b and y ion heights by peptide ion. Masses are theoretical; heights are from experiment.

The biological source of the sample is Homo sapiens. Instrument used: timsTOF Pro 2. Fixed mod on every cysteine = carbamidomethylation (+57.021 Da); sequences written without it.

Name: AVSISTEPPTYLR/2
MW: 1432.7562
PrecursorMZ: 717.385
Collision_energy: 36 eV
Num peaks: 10
258.1448 449 b3+
371.2289 579 b4+
458.2609 845 b5+
688.3512 278 b7+
746.4196 999 y6+
875.4622 207 y7+
976.5098 313 y8+
983.5044 219 b10+
1063.5419 502 y9+
1263.6580 307 y11+

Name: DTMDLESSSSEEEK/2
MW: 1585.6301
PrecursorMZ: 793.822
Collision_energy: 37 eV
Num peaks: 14
217.0819 880 b2+
348.1224 369 b3+
463.1493 404 b4+
534.2406 440 y4+
576.2334 327 b5+
621.2726 422 y5+
705.2760 125 b6+
708.3046 458 y6+
792.3080 380 b7+
795.3367 226 y7+
882.3687 190 y8+
1011.4113 999 y9+
1124.4954 184 y10+
1239.5223 226 y11+

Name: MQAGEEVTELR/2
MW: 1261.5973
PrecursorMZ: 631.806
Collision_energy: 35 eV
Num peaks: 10
260.1064 663 b2+
331.1435 542 b3+
417.2456 396 y3+
518.2933 646 y4+
617.3617 689 y5+
746.4043 388 y6+
875.4469 465 y7+
932.4683 568 y8+
1003.5055 999 y9+
1131.5641 413 y10+

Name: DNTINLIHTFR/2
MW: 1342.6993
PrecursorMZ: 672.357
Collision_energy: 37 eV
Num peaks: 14
230.0771 548 b2+
322.1874 174 y2+
331.1248 544 b3+
423.2350 444 y3+
444.2089 252 b4+
558.2518 226 b5+
560.2939 240 y4+
671.3359 233 b6+
673.3780 670 y5+
786.4621 699 y6+
900.5050 999 y7+
921.4789 78 b8+
1013.5891 414 y8+
1114.6367 148 y9+

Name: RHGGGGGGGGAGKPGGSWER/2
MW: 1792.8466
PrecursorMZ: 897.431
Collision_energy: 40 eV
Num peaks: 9
577.2729 999 y4+
634.2944 835 y5+
636.2961 716 b8+
691.3158 745 y6+
693.3176 910 b9+
821.3761 537 b11+
973.4850 954 y9+
1103.5453 790 b14+
1160.5668 910 b15+

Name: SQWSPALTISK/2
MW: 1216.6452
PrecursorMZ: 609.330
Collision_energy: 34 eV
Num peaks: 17
216.0979 204 b2+
234.1448 72 y2+
347.2289 80 y3+
402.1772 88 b3+
448.2766 290 y4+
489.2092 89 b4+
561.3607 93 y5+
586.2620 14 b5+
632.3978 133 y6+
657.2991 29 b6+
729.4505 999 y7+
770.3832 59 b7+
816.4825 808 y8+
871.4308 13 b8+
984.5149 35 b9+
1002.5618 638 y9+
1071.5470 27 b10+

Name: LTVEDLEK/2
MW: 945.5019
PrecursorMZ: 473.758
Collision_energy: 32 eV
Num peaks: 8
276.1554 182 y2+
389.2395 548 y3+
443.2500 162 b4+
504.2664 783 y4+
558.2770 387 b5+
633.3090 999 y5+
732.3774 842 y6+
833.4251 353 y7+

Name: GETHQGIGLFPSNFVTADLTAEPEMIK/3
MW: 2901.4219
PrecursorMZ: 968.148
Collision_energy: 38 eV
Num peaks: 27
391.2374 458 y3+
609.3077 632 y11++
612.8040 889 b12++
617.3327 632 y5+
723.3420 367 b7+
743.3597 614 b14++
746.3753 724 y6+
792.8939 999 b15++
817.4124 898 y7+
843.4177 376 b16++
893.4476 376 b9+
918.4601 257 y8+
931.9639 724 y17++
936.4498 559 b18++
1005.4980 467 y18++
1031.5442 532 y9+
1040.5160 898 b10+
1043.5156 513 b20++
1062.0400 449 y19++
1079.0342 477 b21++
1143.5555 614 b22++
1146.5710 495 y10+
1217.6083 568 y11+
1224.6007 302 b12+
1318.6559 183 y12+
1322.1234 330 b25++
1417.7244 403 y13+

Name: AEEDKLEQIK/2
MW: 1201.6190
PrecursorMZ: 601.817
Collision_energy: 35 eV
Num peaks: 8
330.1296 402 b3+
388.2554 489 y3+
517.2980 706 y4+
630.3821 543 y5+
873.5040 521 y7+
943.4367 565 b8+
1002.5466 999 y8+
1056.5208 304 b9+